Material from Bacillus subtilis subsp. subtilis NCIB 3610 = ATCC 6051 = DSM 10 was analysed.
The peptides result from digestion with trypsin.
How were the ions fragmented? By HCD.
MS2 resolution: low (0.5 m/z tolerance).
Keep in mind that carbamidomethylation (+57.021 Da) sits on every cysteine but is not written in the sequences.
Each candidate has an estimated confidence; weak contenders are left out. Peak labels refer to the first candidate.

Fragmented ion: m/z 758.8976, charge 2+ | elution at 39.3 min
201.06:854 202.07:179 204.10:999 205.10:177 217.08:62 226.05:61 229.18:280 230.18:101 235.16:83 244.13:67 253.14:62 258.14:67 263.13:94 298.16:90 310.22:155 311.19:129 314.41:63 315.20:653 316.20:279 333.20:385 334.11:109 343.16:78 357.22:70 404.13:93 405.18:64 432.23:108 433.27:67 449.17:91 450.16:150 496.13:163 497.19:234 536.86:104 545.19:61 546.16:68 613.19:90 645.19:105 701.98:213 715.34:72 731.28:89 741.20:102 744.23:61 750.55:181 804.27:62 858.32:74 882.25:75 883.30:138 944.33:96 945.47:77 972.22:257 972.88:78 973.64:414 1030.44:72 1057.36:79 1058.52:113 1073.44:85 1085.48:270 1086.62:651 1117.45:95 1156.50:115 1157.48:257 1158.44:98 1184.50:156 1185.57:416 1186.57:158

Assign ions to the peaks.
{"y2 +GK": 204.10, "y3 +E": 333.20, "y4 +V": 432.23, "y5 +L": 545.19, "y9++": 536.86, "b2 +DI": 229.18, "b9": 1085.48, "b10 +V": 1184.50, "y3-H2O": 315.20, "b3-H2O": 298.16, "a2": 201.06}

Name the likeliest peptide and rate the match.
DISEIREELVEGK
Assignment confidence: confident, 99%
Runners-up: none in contention